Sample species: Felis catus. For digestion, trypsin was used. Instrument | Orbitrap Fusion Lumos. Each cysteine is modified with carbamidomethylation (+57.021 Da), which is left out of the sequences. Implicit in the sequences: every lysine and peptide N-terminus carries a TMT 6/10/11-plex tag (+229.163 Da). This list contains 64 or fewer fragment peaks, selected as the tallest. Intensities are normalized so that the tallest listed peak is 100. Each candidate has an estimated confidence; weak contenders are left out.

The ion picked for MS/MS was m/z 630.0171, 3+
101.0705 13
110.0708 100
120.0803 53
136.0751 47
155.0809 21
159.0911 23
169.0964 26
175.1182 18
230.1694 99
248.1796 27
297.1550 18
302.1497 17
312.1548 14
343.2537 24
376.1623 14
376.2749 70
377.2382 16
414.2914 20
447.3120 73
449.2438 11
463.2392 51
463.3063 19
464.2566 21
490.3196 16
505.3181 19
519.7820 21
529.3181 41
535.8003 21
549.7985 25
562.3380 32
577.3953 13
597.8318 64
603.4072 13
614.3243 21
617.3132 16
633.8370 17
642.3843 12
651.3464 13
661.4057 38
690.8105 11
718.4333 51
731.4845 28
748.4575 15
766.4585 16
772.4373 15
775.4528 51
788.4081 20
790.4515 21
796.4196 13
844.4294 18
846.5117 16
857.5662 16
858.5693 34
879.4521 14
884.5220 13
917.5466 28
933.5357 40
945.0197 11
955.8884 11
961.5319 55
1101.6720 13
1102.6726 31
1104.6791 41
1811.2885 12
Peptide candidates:
1. FIIDGWHEVDAK	99%
Elemental formula: C83[13C]8H136N18[15N]2O23
Theoretical neutral mass: 1887.0296 Da
Share of listed intensity explained: 47%
Backbone bonds with an ion: 11 of 11
Source protein: 3-hydroxyacyl-CoA dehydrogenase (HADH, A0ABI7YAW0)
Species: Felis catus
Measured neutral mass: 1887.029 Da
Fragment assignments:
110.0708: H immonium
120.0803: F immonium
159.0911: W immonium
230.1694: intact tag
376.2749: y1+
377.2382: b1+
447.3120: y2+
464.2566: y6++
490.3196: b2+
549.7985: b7++
562.3380: y3+
603.4072: b3+
614.3243: b8++
661.4057: y4+
718.4333: b4+
772.4373: y5-H2O+
775.4528: b5+
790.4515: y5+
933.5357: a6+
961.5319: b6+